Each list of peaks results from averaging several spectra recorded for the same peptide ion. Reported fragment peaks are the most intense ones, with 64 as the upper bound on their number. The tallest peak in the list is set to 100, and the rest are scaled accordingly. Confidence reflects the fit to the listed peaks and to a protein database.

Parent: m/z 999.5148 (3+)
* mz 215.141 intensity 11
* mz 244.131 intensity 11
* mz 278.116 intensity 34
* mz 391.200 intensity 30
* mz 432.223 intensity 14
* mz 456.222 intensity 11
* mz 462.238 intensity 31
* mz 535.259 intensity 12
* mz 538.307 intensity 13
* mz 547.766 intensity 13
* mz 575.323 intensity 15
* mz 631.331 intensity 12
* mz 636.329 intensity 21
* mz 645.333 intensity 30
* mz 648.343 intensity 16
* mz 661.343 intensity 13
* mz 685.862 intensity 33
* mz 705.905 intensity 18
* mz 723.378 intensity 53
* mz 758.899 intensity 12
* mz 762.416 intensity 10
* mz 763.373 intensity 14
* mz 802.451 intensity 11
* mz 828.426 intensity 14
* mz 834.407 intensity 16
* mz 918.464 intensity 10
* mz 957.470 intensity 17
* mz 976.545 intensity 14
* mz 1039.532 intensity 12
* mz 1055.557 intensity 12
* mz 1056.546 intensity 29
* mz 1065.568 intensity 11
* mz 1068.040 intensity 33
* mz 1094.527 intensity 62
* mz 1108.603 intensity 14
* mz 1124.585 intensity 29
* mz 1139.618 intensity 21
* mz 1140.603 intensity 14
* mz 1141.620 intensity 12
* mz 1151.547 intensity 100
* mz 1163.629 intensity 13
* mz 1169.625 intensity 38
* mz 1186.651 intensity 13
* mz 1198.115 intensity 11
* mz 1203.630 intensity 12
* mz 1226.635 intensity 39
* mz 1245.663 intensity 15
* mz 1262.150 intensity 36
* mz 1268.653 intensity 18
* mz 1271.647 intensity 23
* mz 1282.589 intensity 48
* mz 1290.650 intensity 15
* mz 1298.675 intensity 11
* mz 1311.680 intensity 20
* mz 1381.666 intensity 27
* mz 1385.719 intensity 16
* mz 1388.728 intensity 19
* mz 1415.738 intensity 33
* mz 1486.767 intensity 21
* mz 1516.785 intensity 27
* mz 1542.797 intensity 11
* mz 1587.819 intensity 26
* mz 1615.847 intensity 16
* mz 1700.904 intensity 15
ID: NLFVAGFIGEINMFNATVIERLDEQR
Reliability: 0.90
PTMs: none
Theoretical neutral mass: 2995.5226 Da
From protein: Spermidine/putrescine import ATP-binding protein PotA (potA, P69874)
Species: Escherichia coli
Order not fixed by the main ion series: N1-F3, E10-I11, N12-D23, E24-R26
Assigned peaks: [(432.223, "y3"), (918.464, "y15²⁺"), (1039.532, "y17²⁺"), (1068.040, "y18²⁺"), (1124.585, "y19²⁺"), (1139.618, "y9-H2O"), (1140.603, "y9-NH3"), (1141.620, "y9-NH3 isotope"), (1198.115, "y20²⁺"), (1226.635, "y21²⁺"), (1262.150, "y22²⁺"), (1311.680, "y23²⁺"), (1388.728, "b13-H2O")]

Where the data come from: Organism: Escherichia coli. Fragmentation mode: HCD.